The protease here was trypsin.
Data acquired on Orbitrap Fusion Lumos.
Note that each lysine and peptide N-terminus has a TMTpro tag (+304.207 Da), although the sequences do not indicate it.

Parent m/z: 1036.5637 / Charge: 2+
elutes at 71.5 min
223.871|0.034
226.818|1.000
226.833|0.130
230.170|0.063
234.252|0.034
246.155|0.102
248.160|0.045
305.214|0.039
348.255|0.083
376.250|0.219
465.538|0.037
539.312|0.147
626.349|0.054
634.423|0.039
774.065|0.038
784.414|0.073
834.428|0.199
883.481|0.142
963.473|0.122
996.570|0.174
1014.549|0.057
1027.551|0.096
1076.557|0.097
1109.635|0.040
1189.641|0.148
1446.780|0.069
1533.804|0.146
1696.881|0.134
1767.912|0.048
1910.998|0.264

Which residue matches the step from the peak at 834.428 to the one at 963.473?
The spacing comes out at 129.045. That corresponds to glutamate (E), residue mass 129.043.

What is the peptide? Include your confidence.
#1 AYSGTVLIEGTTLSEAR (prob. 0.99)

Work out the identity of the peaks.
246.155 y2, 305.214 intact tag, 348.255 a1, 376.250 b1, 539.312 b2, 626.349 b3, 784.414 b5, 834.428 y8, 883.481 b6, 963.473 y9, 996.570 b7, 1027.551 precursor-H2O^2, 1076.557 y10, 1109.635 b8, 1189.641 y11, 1446.780 y14, 1533.804 y15, 1696.881 y16

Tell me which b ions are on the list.
b1, b2, b3, b5, b6, b7 and b8.

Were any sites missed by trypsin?
No, none.

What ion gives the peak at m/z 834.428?
Ion: y8. m/z: 834.428. Corresponds to the last 8 residues (GTTLSEAR), charge 1+.